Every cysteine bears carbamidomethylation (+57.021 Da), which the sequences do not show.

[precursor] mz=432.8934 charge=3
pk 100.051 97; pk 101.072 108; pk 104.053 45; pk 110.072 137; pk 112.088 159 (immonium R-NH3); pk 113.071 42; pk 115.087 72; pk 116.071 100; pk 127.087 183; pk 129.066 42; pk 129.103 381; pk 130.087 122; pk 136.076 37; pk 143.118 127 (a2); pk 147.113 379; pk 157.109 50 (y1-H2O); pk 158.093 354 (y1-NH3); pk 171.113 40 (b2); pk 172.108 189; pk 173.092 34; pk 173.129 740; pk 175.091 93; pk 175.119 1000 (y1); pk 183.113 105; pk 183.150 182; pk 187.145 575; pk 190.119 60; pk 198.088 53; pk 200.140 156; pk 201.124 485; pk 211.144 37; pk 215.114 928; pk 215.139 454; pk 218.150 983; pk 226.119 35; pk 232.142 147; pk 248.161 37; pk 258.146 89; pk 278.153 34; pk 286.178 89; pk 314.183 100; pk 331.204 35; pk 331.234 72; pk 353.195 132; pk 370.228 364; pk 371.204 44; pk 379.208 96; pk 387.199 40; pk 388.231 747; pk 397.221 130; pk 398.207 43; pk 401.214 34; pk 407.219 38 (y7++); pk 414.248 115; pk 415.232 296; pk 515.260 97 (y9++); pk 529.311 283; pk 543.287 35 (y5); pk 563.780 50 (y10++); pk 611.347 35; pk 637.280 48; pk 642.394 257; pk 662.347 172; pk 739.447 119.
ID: GLPTDRNPAAER (0.90)
PTMs: none
Monoisotopic mass: 1295.6582 Da
Precursor mass error: +0.1 ppm
Intensity explained: 16%
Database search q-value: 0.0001
Protein match: Uncharacterized protein (NCU07191, Q7RZ13)
Residues: 175-186
Residues the ladder does not order: G1-L2, T4-D5, R6-N7, P8-E11

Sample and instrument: The sample is from Neurospora crassa. Protein digestion was performed with trypsin. The instrument was Q Exactive.